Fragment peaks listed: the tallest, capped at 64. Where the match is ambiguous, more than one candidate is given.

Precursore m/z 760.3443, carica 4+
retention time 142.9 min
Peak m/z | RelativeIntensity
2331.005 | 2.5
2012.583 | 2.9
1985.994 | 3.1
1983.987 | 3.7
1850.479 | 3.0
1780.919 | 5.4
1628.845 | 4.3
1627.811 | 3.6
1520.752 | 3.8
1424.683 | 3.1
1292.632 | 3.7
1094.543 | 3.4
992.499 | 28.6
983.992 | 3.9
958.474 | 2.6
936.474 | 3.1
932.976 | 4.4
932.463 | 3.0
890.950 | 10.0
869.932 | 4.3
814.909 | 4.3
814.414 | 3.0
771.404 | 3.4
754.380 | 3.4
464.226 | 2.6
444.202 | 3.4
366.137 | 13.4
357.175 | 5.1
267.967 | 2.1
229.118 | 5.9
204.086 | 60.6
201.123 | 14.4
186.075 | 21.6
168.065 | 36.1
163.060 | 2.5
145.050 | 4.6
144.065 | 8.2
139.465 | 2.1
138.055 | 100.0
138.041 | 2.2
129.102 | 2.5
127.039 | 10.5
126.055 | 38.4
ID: DLQSLEDILHQVEN(HexNAc3Hex4)K (confidence 90%)
Modifications: an N-glycan of composition HexNAc3Hex4 on N14
Monoisotopic mass: 3037.3497 Da
Precursor error: -0.5 ppm
Bond coverage: 6 of 14
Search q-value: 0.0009
Precursor neutral mass: 3037.348 Da
Order taken from the database: D1-L2, L5-L9, H10-Q11, V12-E13, N14-K15
Peaks accounted for: HexNAc fragment 138.055, HexNAc 204.086, HexNAc-2H2O 168.065, Y1^2 992.499, HexNAc-H2O 186.075, a2 201.123, HexHexNAc 366.137, Y0^2 890.950, HexNAc fragment 144.065, b2 229.118, Y0 1780.919, b3 357.175, b13 1520.752, b11 1292.632, Y1 1983.987, b4 444.202, y6 754.380, y1-H2O 129.102

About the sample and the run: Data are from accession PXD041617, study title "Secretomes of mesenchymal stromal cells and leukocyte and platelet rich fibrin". Organism: Homo sapiens. Proteins were subjected to digestion with trypsin. Recorded with HCD fragmentation (instrument: LTQ Orbitrap Elite).